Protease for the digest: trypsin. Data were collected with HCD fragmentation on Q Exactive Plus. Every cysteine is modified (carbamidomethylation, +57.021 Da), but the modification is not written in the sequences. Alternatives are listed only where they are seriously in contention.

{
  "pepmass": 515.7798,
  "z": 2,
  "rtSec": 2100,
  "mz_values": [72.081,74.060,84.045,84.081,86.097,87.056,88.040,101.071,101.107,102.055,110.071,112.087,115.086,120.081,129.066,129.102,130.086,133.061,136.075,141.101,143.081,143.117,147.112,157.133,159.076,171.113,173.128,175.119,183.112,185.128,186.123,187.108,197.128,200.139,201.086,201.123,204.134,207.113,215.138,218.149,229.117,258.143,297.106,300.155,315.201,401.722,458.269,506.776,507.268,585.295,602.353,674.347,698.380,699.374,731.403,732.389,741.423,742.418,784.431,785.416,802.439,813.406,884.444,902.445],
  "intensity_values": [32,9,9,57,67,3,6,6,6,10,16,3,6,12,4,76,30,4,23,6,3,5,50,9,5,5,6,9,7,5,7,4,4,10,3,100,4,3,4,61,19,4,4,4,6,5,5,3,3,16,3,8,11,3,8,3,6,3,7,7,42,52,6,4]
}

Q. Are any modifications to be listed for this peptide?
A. Yes, this peptide carries deamidation on N7.

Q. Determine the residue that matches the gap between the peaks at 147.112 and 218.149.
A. It works out to 71.037, which fits alanine (A) (residue mass 71.037).

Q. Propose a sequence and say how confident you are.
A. DIAERLN[Deamidated]AK - very high, 99%

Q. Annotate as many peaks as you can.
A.
m/z 147.112: y1
m/z 218.149: y2
m/z 731.403: y6
m/z 802.439: y7
m/z 401.722: y7++
m/z 458.269: y8++
m/z 229.117: b2
m/z 300.155: b3
m/z 585.295: b5
m/z 698.380: b6
m/z 813.406: b7
m/z 884.444: b8
m/z 129.102: y1-H2O
m/z 130.086: y1-NH3
m/z 200.139: y2-H2O
m/z 784.431: y7-H2O
m/z 785.416: y7-NH3
m/z 88.040: a1
m/z 201.123: a2
m/z 506.776: precursor-H2O++
m/z 507.268: precursor-NH3++
m/z 157.133: int IA-CO
m/z 185.128: int IA
m/z 201.086: int AE
m/z 84.045: immonium E-H2O
m/z 84.081: immonium K-NH3
m/z 86.097: immonium L/I
m/z 101.107: immonium K
m/z 102.055: immonium E
m/z 112.087: immonium R-NH3

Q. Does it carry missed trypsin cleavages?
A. 1 missed: after R5.

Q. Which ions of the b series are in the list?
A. b2, b3, b5, b6, b7 and b8.